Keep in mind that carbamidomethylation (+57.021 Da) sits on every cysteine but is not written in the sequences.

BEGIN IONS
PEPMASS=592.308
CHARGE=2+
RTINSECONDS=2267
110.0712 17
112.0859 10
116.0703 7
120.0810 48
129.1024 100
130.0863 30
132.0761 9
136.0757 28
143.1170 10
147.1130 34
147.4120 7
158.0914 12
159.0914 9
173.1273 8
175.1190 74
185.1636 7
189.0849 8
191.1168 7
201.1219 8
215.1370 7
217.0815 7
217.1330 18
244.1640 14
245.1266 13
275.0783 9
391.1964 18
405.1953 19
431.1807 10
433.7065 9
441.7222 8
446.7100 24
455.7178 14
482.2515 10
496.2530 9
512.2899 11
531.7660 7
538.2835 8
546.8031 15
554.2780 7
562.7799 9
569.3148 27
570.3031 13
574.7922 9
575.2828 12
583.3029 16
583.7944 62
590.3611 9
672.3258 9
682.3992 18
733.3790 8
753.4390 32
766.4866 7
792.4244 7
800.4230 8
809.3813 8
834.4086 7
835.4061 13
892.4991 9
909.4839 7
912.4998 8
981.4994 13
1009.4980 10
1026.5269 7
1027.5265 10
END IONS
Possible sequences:
#1 NCRALGHTVR | very high
PTMs: only the fixed ones
Elemental formula: C47H82N20O14S
Calculated mass: 1182.6040 Da
Bonds covered: 8 of 9
Measured neutral mass: 1182.601 Da
Order taken from the database: N1-C2
Peak labels:
H immonium	110.0712
R-NH3 immonium	112.0859
y1-NH3	158.0914
y1	175.1190
b2	275.0783
b7 2+	405.1953
b3	431.1807
b8-H2O 2+	446.7100
b8 2+	455.7178
b9-H2O 2+	496.2530
y4	512.2899
y5	569.3148
precursor-H2O 2+	583.3029
precursor-NH3 2+	583.7944
b6	672.3258
y6	682.3992
y7	753.4390
b7	809.3813
a9	981.4994
b9	1009.4980

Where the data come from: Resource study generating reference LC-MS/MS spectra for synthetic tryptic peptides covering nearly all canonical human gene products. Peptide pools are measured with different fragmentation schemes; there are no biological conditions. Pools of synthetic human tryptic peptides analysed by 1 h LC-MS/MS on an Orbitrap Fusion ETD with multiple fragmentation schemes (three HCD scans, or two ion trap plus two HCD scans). Conditions of this sample: run type: standard. The fragments were produced by HCD. Sample: chemically synthesised peptides.